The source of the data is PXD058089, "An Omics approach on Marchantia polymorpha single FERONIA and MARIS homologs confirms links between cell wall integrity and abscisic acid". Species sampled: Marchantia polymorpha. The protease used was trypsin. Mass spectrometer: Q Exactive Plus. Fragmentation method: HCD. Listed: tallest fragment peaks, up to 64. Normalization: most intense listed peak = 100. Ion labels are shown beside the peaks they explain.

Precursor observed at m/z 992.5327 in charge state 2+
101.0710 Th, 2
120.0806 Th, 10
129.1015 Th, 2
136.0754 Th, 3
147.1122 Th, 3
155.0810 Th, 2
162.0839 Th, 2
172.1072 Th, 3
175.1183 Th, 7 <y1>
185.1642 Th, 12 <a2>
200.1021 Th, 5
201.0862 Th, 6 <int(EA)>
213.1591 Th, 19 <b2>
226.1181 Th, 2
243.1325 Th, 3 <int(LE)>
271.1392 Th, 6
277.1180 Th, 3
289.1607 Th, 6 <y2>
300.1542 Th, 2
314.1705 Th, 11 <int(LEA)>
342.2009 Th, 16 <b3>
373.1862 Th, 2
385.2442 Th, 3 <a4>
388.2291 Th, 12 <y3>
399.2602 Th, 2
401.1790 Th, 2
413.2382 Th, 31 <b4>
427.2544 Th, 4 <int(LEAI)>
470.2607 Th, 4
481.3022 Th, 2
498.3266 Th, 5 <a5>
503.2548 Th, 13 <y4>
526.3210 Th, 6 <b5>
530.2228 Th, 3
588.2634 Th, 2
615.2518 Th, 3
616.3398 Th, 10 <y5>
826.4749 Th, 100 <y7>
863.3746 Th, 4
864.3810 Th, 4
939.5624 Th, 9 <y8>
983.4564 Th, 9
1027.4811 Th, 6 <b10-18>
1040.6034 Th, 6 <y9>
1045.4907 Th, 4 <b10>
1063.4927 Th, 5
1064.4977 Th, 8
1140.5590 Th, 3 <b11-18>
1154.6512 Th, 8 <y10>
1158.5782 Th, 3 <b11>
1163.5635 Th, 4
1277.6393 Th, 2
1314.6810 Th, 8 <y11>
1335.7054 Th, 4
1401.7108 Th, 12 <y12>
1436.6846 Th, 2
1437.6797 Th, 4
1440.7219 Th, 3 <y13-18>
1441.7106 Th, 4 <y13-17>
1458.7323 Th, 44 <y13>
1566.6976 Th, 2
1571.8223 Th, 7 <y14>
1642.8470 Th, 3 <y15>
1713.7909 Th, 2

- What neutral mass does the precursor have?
  Multiplying (m/z − 1.00728) by 2 gives a neutral mass of 1983.051 Da.

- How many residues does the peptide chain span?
  The peptide has 18 residues.

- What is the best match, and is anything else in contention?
  VLEAIGSC[+57.0215]NTIPILDVNR
Chance of being right: 0.99

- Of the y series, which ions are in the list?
  y1, y2, y3, y4, y5, y7, y8, y9, y10, y11, y12, y13, y14 and y15.

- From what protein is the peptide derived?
  Plant heme peroxidase family profile domain-containing protein (AXG93_4031s1180, A0A176WD76), residues 65 to 82; number of other genes with the same peptide: 1.

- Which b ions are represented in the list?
  b2, b3, b4, b5, b10 and b11.

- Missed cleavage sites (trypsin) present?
  None were missed.